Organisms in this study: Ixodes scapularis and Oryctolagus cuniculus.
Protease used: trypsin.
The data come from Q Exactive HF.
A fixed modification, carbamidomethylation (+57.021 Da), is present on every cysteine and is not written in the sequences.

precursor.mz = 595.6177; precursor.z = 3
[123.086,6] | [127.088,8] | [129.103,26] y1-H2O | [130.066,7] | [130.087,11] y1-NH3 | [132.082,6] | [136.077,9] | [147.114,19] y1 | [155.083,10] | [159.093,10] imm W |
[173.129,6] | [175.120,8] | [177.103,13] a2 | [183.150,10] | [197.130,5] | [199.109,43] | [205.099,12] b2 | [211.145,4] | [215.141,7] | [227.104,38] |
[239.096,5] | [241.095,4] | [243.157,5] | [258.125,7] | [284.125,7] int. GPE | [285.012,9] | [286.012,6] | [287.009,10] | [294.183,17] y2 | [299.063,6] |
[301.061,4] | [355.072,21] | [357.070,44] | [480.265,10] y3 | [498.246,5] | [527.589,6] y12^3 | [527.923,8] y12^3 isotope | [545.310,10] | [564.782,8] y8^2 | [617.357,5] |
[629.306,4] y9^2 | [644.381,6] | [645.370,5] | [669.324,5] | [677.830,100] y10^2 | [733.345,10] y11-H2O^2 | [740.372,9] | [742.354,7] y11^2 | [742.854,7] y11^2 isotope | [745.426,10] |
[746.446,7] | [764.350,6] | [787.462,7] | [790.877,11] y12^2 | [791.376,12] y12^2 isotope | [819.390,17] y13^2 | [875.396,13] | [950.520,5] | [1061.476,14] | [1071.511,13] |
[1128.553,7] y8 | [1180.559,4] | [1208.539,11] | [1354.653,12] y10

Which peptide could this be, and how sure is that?
FGPEPEFSREEWFK
ID confidence: 0.99